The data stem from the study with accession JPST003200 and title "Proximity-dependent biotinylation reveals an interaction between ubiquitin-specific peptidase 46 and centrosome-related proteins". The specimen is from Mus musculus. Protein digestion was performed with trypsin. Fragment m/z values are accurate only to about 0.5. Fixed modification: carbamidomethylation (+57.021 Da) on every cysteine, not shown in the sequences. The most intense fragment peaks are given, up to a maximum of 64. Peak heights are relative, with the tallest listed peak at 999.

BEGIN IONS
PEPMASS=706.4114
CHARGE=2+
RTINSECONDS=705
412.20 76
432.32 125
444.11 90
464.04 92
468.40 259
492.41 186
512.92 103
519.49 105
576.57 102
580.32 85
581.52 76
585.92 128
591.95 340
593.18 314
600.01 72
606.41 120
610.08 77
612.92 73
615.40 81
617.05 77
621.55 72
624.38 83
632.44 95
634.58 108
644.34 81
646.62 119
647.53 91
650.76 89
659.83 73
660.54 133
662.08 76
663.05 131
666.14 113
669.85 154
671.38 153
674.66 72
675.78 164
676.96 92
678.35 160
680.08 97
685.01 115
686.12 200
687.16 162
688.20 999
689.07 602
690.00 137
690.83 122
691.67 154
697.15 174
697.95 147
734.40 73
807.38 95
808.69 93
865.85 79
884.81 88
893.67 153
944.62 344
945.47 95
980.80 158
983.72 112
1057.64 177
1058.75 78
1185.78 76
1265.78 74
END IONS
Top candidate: LLKLPLQSSPSTQ (prob. 0.99)
Elemental formula: C63H110N16O20
Calculated mass: 1410.8082 Da
Mass error: +0.0 ppm
Cleavages seen: 8 of 12
From protein: Kinetochore-associated protein DSN1 homolog (Dsn1, Q9CYC5)
Observed mass: 1410.808 Da
Annotated peaks: {"y9": 944.62, "b4": 468.40, "y10": 1057.64, "b9": 980.80, "b8": 893.67, "b6-18": 660.54, "y4": 432.32, "y6": 606.41, "y9 isotope": 945.47, "y10 isotope": 1058.75, "y11": 1185.78, "b12": 1265.78, "y7": 734.40}